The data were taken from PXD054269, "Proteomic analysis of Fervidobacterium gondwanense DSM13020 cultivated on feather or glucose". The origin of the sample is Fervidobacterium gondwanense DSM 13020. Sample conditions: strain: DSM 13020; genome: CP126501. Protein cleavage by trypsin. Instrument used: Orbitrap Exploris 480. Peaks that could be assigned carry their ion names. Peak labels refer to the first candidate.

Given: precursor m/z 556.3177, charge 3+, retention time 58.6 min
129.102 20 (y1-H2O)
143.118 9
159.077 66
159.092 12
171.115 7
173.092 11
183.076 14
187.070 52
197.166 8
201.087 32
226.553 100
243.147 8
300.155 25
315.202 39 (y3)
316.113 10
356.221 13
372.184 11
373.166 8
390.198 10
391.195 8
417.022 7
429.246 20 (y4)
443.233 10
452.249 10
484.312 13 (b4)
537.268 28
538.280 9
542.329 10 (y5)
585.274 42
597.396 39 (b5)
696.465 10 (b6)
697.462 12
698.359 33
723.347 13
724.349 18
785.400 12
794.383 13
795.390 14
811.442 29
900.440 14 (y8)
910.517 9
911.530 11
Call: KIELIVADDQLNPAK
Confidence: 99%
Modified residues: none; Formula: C74H127N19O24; Calculated monoisotopic mass: 1665.9301 Da; Mass error: +0.7 ppm; Matched intensity: 20%; Cleavages seen: 7 of 14; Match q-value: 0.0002; Precursor neutral mass: 1665.931 Da